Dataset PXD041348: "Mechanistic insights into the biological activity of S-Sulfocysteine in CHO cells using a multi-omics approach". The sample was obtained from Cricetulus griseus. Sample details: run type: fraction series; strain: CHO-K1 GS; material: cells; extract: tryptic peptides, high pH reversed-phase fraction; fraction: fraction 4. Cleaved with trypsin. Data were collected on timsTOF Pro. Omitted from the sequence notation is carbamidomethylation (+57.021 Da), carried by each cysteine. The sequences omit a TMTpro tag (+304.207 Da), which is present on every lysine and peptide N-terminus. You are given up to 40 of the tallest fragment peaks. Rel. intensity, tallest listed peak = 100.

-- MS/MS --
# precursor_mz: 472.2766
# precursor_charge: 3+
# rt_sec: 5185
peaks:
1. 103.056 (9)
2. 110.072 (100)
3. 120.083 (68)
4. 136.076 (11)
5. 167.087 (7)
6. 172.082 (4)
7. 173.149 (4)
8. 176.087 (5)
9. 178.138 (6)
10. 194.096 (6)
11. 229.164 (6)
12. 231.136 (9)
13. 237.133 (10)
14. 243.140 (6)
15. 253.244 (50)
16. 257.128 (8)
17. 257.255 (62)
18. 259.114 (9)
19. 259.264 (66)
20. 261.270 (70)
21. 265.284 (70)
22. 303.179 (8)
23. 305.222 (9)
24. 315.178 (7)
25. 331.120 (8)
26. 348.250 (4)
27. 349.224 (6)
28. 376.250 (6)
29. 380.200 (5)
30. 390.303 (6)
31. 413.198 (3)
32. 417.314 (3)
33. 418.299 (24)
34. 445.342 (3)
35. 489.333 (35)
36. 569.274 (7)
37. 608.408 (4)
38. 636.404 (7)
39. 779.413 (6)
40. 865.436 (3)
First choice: IAFPLHEQR [almost certain]
Modified residues: only the fixed ones | Elemental formula: C59[13C]7H104N16[15N]2O16 | Calculated monoisotopic mass: 1413.8053 Da | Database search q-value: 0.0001 | Protein: Lon protease homolog, mitochondrial (Lonp1, A0A9J7G0I4) | Residues: 945-953
Assigned peaks:
110.07	imm(H)
120.08	imm(F)
303.18	y(2)
390.30	a(1)
418.30	b(1)
489.33	b(2)
569.27	y(4)
608.41	a(3)
636.40	b(3)
779.41	y(6)